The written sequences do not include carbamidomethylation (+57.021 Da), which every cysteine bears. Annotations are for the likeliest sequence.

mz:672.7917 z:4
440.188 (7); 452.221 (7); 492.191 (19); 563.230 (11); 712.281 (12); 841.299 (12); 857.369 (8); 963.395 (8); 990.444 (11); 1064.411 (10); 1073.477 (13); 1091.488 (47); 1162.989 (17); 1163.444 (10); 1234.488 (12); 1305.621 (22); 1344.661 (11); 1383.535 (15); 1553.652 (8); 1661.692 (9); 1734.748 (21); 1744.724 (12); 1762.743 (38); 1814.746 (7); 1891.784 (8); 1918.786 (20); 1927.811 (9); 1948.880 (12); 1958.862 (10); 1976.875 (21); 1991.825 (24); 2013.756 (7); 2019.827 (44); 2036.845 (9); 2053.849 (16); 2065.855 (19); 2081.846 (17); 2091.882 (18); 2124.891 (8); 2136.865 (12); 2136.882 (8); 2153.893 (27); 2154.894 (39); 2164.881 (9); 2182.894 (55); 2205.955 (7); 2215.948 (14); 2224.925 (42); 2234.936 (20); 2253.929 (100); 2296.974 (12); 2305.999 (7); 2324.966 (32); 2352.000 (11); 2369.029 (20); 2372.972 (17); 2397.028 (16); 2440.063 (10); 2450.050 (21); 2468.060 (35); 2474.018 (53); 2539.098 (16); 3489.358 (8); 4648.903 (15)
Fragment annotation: 712.281 -> y6 | 1383.535 -> y11 | 2372.972 -> y21 | 2474.018 -> y22 +T | 1305.621 -> b13 | 1976.875 -> b18 | 2397.028 -> b21 +PCY | 2468.060 -> b22 +A | 2539.098 -> b23 +A | 2153.893 -> y18-H2O | 1958.862 -> b18-H2O | 2215.948 -> b20-H2O | 2450.050 -> b22-H2O | 1948.880 -> a18 | 2369.029 -> a21 | 2440.063 -> a22 | 492.191 -> int PCYA | 563.230 -> int PCYAA | 2154.894 -> y18-H2O 13C
Candidates:
* TLTSGGHAEHEGKPYCNHPCYAAM: 0.85
Calculated monoisotopic mass: 2687.1315 Da
Explained intensity: 33%
Bonds covered: 7 of 23

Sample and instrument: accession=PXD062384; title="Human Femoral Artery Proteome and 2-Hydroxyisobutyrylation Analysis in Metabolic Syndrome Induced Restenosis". Species of origin: Homo sapiens. For digestion, trypsin was used. Mass spectrometer used: timsTOF Pro. These are deconvoluted peaks, so an ion of higher charge, the precursor included, can appear at its 1+ m/z.